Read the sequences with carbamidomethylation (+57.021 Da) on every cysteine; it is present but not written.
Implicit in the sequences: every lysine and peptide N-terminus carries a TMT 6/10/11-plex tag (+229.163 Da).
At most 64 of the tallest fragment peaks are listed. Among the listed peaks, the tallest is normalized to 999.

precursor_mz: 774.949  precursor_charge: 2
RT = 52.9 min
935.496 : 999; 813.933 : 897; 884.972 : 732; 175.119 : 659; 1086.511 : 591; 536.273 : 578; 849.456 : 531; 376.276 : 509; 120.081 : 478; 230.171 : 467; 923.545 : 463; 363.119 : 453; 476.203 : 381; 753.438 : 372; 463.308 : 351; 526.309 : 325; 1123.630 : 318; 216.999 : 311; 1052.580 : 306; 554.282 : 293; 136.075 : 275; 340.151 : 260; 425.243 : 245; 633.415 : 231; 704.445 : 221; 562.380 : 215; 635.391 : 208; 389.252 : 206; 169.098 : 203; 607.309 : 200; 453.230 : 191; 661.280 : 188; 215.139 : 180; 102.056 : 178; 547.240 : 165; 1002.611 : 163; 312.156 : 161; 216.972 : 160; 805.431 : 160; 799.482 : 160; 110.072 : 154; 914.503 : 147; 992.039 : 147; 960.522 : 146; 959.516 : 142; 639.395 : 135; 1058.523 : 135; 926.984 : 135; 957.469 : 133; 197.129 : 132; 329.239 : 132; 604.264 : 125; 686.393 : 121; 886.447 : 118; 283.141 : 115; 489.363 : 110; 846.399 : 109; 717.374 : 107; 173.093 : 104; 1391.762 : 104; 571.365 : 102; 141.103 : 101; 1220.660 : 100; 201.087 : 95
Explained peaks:
102.056 → imm(E)
120.081 → imm(F)
175.119 → y1
230.171 → cleaved tag
329.239 → b1
425.243 → y7++
554.282 → y9++
571.365 → b3
635.391 → y5
799.482 → b5
914.503 → b6
960.522 → y8-H2O
1220.660 → y10
Proposed peptide: VLEEVDSFLIR
Est. probability: 99%
Other candidates: n/a
PTMs: only the fixed ones
Monoisotopic mass: 1547.8762 Da
Bond coverage: 7 of 10
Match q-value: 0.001
Specificity: one end was not made by the enzyme

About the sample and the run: Sampled organism(s): Rattus norvegicus. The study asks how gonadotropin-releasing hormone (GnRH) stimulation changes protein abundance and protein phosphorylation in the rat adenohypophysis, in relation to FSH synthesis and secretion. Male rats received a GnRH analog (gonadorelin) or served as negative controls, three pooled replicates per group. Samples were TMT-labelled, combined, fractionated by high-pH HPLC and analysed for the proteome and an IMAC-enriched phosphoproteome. Conditions of this sample: material: adenohypophysis; multiplexed conditions: negative control and GnRH (gonadorelin) treated. Proteins were cut into peptides with trypsin. Tandem mass spectra were obtained on Q Exactive HF by means of HCD fragmentation.